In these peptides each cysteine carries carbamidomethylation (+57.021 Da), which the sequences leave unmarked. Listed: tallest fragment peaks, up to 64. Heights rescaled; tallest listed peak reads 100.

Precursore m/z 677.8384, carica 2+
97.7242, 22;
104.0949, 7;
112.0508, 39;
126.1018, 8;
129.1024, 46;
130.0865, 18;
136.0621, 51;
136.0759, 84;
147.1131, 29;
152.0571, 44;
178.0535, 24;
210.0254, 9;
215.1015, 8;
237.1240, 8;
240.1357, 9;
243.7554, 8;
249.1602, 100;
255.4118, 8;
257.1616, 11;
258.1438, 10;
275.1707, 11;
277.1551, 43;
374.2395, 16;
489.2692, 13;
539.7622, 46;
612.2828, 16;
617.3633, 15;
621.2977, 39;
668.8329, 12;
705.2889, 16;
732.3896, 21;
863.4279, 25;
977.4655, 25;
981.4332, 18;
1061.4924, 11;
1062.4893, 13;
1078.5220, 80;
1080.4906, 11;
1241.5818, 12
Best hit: IYTNMDKDVQK
Estimated probability: 0.99
Theoretical neutral mass: 1353.6599 Da
Share of listed intensity explained: 74%
Backbone bonds with an ion: 10 of 10
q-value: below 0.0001
Annotated peaks: 129.1024 y1-H2O | 130.0865 y1-NH3 | 136.0759 immonium Y | 147.1131 y1 | 215.1015 internal DV | 249.1602 a2 | 257.1616 y2-H2O | 258.1438 y2-NH3 | 275.1707 y2 | 277.1551 b2 | 374.2395 y3 | 489.2692 y4 | 539.7622 y9²⁺ | 612.2828 y10-H2O²⁺ | 617.3633 y5 | 621.2977 y10²⁺ | 668.8329 precursor-H2O²⁺ | 732.3896 y6 | 863.4279 y7 | 977.4655 y8 | 981.4332 b8 | 1061.4924 y9-NH3 | 1062.4893 b9-H2O | 1078.5220 y9 | 1080.4906 b9 | 1241.5818 y10

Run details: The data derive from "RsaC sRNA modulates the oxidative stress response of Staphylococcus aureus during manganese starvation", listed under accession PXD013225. The sample is from Staphylococcus aureus. Sample conditions: material: cytoplasmic proteins; method: label-free nanoLC-MS/MS. Protein digestion was performed with trypsin.